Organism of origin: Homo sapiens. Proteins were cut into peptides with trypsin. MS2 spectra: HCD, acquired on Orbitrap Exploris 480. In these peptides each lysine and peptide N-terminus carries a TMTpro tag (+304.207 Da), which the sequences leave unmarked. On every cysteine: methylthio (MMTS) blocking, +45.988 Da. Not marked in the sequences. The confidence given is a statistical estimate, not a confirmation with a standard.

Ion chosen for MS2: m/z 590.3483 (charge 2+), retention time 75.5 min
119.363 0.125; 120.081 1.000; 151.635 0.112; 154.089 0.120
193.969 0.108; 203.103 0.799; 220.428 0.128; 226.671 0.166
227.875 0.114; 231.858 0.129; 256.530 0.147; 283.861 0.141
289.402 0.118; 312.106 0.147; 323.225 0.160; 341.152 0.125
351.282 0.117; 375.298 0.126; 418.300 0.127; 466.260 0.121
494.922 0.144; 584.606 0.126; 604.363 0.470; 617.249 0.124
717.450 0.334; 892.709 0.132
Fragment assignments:
y2 203.103
b1 418.300
b3 604.363
b4 717.450
imm(F) 120.081
Top candidate: LGELLFPS, strong
Modified residues: only the fixed ones | Formula: C50[13C]7H91N9[15N]2O15 | Theoretical neutral mass: 1178.6872 Da | Bonds covered: 4 of 7 | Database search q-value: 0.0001 | Protein's organism: Homo sapiens | Residues the ladder does not order: G2-E3, L5-F6, P7-S8